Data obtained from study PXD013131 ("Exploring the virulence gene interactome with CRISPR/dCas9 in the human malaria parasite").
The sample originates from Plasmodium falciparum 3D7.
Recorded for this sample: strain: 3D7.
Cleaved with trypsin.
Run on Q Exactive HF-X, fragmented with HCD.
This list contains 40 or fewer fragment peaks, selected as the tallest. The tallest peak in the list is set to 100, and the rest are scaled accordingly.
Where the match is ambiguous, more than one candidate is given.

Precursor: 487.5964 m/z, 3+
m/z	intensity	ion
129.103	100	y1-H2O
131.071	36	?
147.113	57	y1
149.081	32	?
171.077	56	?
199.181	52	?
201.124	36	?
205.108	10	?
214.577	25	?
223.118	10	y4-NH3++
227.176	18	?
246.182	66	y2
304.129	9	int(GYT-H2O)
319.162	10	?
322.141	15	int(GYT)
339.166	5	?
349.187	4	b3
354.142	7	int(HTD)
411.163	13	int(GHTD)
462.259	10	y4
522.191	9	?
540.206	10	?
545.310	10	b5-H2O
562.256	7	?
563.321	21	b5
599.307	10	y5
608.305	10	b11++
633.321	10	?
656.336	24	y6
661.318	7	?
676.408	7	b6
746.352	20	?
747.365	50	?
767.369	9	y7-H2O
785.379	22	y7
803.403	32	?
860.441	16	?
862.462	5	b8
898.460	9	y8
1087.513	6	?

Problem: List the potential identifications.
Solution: KGYTLIEGHTDVK
Certainty: high

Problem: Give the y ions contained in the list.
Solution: y1, y2, y4, y5, y6, y7 and y8.